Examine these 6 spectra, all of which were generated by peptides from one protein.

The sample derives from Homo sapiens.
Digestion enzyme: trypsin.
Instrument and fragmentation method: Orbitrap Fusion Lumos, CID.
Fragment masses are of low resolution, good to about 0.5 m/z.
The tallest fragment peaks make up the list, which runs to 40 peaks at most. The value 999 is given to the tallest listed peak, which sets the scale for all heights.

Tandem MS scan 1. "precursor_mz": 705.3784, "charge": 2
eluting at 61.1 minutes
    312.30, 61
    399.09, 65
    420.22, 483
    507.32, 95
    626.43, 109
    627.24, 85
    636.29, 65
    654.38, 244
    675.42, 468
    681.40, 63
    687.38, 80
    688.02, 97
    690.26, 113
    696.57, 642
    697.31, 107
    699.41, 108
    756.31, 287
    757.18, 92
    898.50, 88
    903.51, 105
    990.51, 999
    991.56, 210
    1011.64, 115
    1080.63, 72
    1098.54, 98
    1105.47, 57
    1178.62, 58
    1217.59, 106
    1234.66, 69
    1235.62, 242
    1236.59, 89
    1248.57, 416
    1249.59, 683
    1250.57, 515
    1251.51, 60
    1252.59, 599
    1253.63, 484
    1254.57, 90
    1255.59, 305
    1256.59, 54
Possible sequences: {"[TMTpro]-DSFPFLSHR": "99%"}
Explained peaks:
ion	m/z
y2	312.30
y3	399.09
y6	756.31
y7	903.51
y8	990.51
b1	420.22
b2	507.32
b3	654.38
b5	898.50
b6	1011.64
b7	1098.54
b8	1235.62
b3-18	636.29
b7-18	1080.63
b8-18	1217.59
a3	626.43
prec-18^2	696.57
prec-17^2	697.31
y6 M+1	757.18
y8 M+1	991.56
b8 M+1	1236.59

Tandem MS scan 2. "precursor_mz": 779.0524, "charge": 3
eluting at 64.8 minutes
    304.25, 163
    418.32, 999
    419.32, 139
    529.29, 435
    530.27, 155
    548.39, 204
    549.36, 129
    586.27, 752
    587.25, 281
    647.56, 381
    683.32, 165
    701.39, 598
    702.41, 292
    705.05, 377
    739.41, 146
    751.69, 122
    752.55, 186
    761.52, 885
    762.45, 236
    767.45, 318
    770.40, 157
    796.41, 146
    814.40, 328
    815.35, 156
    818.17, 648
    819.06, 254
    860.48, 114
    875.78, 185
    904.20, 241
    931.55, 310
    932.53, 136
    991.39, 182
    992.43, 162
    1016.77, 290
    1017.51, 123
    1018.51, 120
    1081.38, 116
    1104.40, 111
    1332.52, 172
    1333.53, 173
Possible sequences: {"[TMTpro]-IPSEEASQM[Oxidation]DLLDGPGAER": "99%"}
Explained peaks:
ion	m/z
y2	304.25
y5	529.29
y6	586.27
y7	701.39
y8	814.40
b1	418.32
b5	860.48
b6	931.55
b9^2	647.56
b10^2	705.05
b11^2	761.52
b12^2	818.17
b13^2	875.78
b14^2	904.20
b17^2	1016.77
b18^2	1081.38
y7-18	683.32
y8-18	796.41
b11-18^2	752.55
b1 M+1	419.32
y5 M+1	530.27
y6 M+1	587.25
y7 M+1	702.41
y8 M+1	815.35
b6 M+1	932.53

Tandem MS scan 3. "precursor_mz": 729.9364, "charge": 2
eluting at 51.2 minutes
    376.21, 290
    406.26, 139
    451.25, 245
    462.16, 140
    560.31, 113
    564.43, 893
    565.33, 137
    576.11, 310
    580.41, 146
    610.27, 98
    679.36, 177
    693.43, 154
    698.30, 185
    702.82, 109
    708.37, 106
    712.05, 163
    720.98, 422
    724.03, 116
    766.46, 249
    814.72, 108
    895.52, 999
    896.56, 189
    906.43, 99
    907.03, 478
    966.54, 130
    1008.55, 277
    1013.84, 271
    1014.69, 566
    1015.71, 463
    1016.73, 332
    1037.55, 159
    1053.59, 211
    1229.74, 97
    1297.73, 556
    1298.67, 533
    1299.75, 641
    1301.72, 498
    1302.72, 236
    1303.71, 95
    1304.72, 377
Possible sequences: {"[TMTpro]-TSSISDLK[TMTpro]": "99%"}
Explained peaks:
ion	m/z
y1	451.25
y2	564.43
y3	679.36
y4	766.46
y6	966.54
y7	1053.59
b1	406.26
b3	580.41
b4	693.43
b6	895.52
b7	1008.55
prec-18^2	720.98
y2 M+1	565.33
b6 M+1	896.56

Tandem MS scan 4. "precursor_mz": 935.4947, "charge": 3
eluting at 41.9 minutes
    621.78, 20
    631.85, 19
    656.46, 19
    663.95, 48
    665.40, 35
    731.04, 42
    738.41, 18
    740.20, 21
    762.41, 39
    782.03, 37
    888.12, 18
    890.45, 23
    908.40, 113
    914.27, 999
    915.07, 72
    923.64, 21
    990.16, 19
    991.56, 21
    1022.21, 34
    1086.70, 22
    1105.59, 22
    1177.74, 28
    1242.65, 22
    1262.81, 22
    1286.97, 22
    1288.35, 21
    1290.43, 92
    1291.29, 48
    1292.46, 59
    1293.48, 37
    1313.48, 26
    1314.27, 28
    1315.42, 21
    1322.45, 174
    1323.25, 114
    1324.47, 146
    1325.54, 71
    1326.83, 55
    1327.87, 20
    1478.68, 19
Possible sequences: {"[TMTpro]-SLQEGATGGHSC[Methylthio]PQAM[Oxidation]K[TMTpro]K[TMTpro]": "99%"}
Explained peaks:
ion	m/z
y6	1326.83
y6^2	663.95
y8^2	782.03
y14^2	1022.21
y15^2	1086.70
b4	762.41
b6	890.45
b7	991.56
b9	1105.59
b10	1242.65
b11^2	665.40
b12	1478.68
b17^2	1177.74
y6 M+1	1327.87

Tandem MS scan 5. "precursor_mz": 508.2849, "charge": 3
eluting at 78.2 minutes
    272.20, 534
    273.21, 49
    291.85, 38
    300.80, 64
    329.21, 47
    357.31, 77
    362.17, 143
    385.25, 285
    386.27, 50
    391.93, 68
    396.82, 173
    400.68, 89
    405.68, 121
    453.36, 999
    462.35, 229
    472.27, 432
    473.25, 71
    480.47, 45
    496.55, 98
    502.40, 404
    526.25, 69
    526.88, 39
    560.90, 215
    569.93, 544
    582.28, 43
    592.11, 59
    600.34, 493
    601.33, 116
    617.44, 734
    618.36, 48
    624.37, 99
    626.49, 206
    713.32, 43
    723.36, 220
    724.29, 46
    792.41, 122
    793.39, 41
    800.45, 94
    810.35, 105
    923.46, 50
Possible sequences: {"[TMTpro]-C[Methylthio]IGVSLQSLPR": "99%"}
Explained peaks:
ion	m/z
y2	272.20
y3	385.25
y4	472.27
y5	600.34
y5^2	300.80
y6	713.32
y6^2	357.31
y7	800.45
y7^2	400.68
b3	624.37
b4	723.36
b4^2	362.17
b5	810.35
b5^2	405.68
b6	923.46
b6^2	462.35
b8^2	569.93
b9^2	626.49
y5-18	582.28
y5-18^2	291.85
b5-18	792.41
b5-18^2	396.82
b6-18^2	453.36
b8-18^2	560.90
b9-18^2	617.44
prec-18^3	502.40
y3 M+1	386.27
y4 M+1	473.25
y5 M+1	601.33
b4 M+1	724.29
b5-18 M+1	793.39

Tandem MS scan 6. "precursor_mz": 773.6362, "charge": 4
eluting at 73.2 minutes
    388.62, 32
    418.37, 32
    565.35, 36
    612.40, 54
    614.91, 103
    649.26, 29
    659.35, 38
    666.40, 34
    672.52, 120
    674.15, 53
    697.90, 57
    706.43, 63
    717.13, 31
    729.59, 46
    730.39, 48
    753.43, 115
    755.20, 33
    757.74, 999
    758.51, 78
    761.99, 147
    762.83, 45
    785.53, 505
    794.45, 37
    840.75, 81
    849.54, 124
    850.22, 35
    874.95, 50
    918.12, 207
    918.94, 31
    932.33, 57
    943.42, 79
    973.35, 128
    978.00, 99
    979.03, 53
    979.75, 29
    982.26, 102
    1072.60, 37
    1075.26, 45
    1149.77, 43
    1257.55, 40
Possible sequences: {"[TMTpro]-IM[Oxidation]TQC[Methylthio]WQHQPEDRPNFAIILER": "99%"}
Explained peaks:
ion	m/z
y9	1072.60
y10^2	614.91
y11^2	672.52
y13^2	785.53
y14^2	849.54
y15^2	918.12
y16^2	982.26
y17^2	1075.26
y18^2	1149.77
b1	418.37
b2	565.35
b3	666.40
b4	794.45
b5	943.42
b7	1257.55
b8^2	697.90
b9^2	761.99
b11^2	874.95
b12^2	932.33
y14-18^2 or y14-17^2	840.75
b21^3 or y16-18^2	973.35

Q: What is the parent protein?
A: ALK tyrosine kinase receptor (ALK, Q9UM73).